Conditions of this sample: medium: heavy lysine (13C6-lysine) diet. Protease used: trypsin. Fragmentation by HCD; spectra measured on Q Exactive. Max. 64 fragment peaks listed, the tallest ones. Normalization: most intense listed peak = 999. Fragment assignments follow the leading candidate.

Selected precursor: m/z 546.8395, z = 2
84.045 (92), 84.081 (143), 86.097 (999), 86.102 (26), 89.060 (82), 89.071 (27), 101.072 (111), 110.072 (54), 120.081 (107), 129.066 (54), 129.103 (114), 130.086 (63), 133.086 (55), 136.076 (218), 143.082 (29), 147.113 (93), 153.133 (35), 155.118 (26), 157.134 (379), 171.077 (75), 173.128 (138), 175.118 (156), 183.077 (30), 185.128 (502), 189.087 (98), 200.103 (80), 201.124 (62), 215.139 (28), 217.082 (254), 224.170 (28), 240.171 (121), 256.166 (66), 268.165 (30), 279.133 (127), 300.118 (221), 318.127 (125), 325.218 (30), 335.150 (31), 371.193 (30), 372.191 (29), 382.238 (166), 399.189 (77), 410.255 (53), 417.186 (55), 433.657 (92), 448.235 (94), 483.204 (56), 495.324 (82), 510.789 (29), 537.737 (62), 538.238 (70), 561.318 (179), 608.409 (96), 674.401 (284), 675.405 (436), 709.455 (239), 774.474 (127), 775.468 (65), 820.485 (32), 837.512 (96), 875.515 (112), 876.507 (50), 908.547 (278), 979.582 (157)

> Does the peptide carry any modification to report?
Yes. To report: a heavy SILAC label on K11.

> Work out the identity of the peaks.
  153.13 y1
  224.17 y2
  325.22 y3
  382.24 y4
  495.32 y5
  608.41 y6
  709.46 y7
  837.51 y8
  908.55 y9
  979.58 y10
  185.13 b2
  256.17 b3
  820.49 y8-NH3
  410.26 y8-H2O^2
  157.13 a2
  143.08 internal AA
  200.10 internal AQ
  215.14 internal TL
  372.19 internal AAQT
  84.05 immonium Q-NH3
  86.10 immonium L/I
  101.07 immonium Q

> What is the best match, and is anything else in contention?
IAAQTLLGTAK(+6) (high)

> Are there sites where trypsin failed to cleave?
No site was missed.